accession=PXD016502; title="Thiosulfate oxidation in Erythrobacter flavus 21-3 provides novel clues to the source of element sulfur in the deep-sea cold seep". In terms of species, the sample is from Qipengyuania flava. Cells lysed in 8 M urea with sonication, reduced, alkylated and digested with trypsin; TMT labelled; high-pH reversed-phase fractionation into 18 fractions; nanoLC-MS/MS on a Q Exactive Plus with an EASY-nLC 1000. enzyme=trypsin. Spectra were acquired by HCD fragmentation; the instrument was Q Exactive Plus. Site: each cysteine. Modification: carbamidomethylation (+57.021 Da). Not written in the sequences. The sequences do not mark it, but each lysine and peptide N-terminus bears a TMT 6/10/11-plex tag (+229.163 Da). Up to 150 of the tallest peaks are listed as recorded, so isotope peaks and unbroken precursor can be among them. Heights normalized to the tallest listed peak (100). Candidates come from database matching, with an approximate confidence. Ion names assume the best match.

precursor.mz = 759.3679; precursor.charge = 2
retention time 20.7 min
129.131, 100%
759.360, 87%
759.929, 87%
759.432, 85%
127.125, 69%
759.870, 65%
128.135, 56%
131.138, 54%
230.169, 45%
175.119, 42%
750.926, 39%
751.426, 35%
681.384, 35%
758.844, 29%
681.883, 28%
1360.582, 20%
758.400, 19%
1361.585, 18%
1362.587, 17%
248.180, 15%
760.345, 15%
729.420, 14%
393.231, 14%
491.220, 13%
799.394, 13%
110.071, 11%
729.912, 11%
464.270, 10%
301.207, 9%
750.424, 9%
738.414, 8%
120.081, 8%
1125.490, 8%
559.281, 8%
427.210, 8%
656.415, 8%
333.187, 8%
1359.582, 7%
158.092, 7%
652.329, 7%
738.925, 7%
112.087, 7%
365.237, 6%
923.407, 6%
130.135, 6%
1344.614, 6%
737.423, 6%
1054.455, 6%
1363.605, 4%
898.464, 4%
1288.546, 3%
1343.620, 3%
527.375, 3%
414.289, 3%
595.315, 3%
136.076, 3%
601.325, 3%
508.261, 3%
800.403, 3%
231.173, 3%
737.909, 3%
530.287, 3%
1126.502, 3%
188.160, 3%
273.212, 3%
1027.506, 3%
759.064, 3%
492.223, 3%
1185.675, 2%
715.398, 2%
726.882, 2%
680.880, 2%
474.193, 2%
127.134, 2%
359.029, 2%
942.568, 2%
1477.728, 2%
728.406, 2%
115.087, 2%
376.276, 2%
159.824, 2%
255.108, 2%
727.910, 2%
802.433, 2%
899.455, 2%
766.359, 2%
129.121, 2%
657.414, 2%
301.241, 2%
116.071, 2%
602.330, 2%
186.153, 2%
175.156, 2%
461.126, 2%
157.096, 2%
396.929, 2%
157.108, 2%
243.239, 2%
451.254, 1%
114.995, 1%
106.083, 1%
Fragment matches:
129.13 → tag reporter
759.36 → parent++
127.13 → tag reporter
128.14 → tag reporter
131.14 → tag reporter
230.17 → tag ion
175.12 → y1+
393.23 → b1+
491.22 → y5+
799.39 → b5+
464.27 → b2+
120.08 → immonium F
1125.49 → y11+
158.09 → y1-NH3+
652.33 → b4+
112.09 → immonium R-NH3
365.24 → a1+
923.41 → y9+
130.14 → tag reporter
1054.46 → y10+
898.46 → b6+
1343.62 → b11+
595.32 → b3+
136.08 → immonium Y
800.40 → b5+ 13C
231.17 → tag ion 13C
1126.50 → y11+ 13C
1027.51 → b7+
492.22 → y5+ 13C
474.19 → y5-NH3+
127.13 → tag reporter
157.11 → y1-H2O+
Putative peptide: YAMGFVEGSGDR
Certainty: 99%
Modifications: only the fixed ones; Calculated mass: 1516.7183 Da; Share of listed intensity explained: 45%; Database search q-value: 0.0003; Organism: Qipengyuania flava; Measured neutral mass: 1516.721 Da